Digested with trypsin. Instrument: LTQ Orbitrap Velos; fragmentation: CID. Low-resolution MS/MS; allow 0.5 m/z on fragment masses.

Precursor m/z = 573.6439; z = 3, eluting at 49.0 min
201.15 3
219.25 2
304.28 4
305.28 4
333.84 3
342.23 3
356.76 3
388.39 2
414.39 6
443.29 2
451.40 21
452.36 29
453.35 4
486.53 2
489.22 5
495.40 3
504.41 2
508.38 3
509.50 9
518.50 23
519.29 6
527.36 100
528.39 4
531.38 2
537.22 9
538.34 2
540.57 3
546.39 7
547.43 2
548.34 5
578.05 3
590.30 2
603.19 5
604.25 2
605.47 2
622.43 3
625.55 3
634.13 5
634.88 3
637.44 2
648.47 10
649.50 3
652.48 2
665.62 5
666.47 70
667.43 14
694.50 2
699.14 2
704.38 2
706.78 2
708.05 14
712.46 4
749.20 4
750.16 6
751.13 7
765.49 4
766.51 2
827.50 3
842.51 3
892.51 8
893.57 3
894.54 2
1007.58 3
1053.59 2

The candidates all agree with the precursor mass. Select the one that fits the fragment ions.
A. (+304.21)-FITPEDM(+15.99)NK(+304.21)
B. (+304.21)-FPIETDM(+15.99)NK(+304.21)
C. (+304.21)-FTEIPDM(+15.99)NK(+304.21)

Option A. For the b and y ions, the match counts are 13 for A, 9 for B and 10 for C.

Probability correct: 99%
Peaks accounted for: {"414.39": "y4++", "451.40": "y1+", "452.36": "b1+", "453.35": "b1+ 13C", "518.50": "y6-H2O++", "527.36": "y6++", "537.22": "a2+", "648.47": "b3-H2O+", "649.50": "b3-H2O+ 13C", "666.47": "b3+", "667.43": "b3+ 13C", "712.46": "y3+", "827.50": "y4+", "892.51": "b5+", "893.57": "b5+ 13C", "1007.58": "b6+", "1053.59": "y6+"}